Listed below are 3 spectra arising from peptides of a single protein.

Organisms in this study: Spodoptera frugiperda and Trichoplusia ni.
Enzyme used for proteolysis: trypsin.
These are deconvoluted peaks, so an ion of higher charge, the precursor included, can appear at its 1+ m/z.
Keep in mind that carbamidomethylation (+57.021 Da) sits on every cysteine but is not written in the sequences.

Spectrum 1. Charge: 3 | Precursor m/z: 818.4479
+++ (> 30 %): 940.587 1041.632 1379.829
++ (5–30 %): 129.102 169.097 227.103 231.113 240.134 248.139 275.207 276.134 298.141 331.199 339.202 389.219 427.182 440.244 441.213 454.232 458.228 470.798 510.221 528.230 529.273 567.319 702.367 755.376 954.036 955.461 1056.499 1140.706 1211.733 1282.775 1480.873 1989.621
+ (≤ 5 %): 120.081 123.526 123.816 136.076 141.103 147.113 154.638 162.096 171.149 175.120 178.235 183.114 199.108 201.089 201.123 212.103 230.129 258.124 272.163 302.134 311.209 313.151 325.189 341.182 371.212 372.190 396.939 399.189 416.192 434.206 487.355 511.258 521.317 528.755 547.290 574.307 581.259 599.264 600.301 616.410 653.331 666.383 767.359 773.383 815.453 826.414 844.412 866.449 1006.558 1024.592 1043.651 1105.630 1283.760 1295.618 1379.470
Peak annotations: y1 = 147.11, y2 = 275.21, y4 = 487.36, y5 = 616.41, y8 = 940.59, y8(2+) = 470.80, y9 = 1041.63, y9(2+) = 521.32, y10 = 1140.71, y11 = 1211.73, y12 = 1282.78, y13 = 1379.83, y14 = 1480.87, y18(2+) = 954.04, b2 = 276.13, b3 = 389.22, b5 = 547.29, b7 = 773.38, b8 = 844.41, y1-18 = 129.10, y9-17 = 1024.59, b2-18 = 258.12, b3-18 = 371.21, b3-17 = 372.19, b5-18 = 529.27, b7-18 = 755.38, b8-18 = 826.41, b9-18 = 955.46, b10-18 = 1056.50, b13-18 = 1295.62, a2 = 248.14, internal-AP-28 = 141.10, internal-AP = 169.10, internal-IS-18 = 183.11, internal-TP = 199.11, internal-EA = 201.09, internal-IS = 201.12, internal-PN = 212.10, internal-PE = 227.10, internal-PAA = 240.13, internal-ISA = 272.16, internal-APE = 298.14, internal-AET = 302.13, internal-TPN = 313.15, internal-PNI = 325.19, internal-PAAV = 339.20, internal-TPAA = 341.18, internal-AETP = 399.19, internal-PEAE = 427.18, internal-PNIE = 454.23, internal-PEAET = 528.23, internal-PNIEL = 567.32, internal-PNIELV = 666.38, Imm-F = 120.08
Putative peptide: QFISAPEAETPAAVTPNIELVKK (0.99)

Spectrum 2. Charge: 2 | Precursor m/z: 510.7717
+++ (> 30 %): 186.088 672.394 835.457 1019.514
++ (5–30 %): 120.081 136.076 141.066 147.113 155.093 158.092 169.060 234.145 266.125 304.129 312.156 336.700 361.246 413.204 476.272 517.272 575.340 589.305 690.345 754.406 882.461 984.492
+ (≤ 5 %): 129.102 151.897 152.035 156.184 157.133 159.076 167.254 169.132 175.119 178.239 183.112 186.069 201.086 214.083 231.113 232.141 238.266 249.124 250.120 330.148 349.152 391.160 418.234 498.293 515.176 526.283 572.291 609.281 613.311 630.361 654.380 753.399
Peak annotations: y1 = 147.11, y3 = 361.25, y4 = 476.27, y5 = 575.34, y6 = 672.39, y6(2+) = 336.70, y7 = 835.46, y7(2+) = 418.23, b2 = 186.09, b3 = 349.15, y1-18 = 129.10, y6-18 = 654.38, b2-17 = 169.06, a2 = 158.09, internal-PVD = 312.16, internal-PVDT = 413.20, Imm-Y = 136.08
Putative peptide: ANYPVDTLK (0.99)

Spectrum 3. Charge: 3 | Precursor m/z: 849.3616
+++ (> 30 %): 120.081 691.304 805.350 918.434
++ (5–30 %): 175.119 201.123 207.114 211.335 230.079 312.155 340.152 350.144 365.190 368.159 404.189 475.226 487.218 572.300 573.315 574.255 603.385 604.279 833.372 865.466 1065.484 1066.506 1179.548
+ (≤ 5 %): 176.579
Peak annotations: y1 = 175.12, y3 = 404.19, y4 = 475.23, y5 = 604.28, y6 = 691.30, y7 = 805.35, y8 = 918.43, y9 = 1065.48, y10 = 1179.55, b3 = 340.15, b4 = 487.22, b5 = 574.26, a3 = 312.16, internal-ND = 230.08, Imm-F = 120.08
Putative peptide: (-17.03)-QEVFSDSFTNDNNFLNSEANDR (0.99)

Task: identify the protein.
Eukaryotic translation initiation factor 4 gamma 3 isoform X1 (LOC113495640, A0A7E5VPR5, Trichoplusia ni).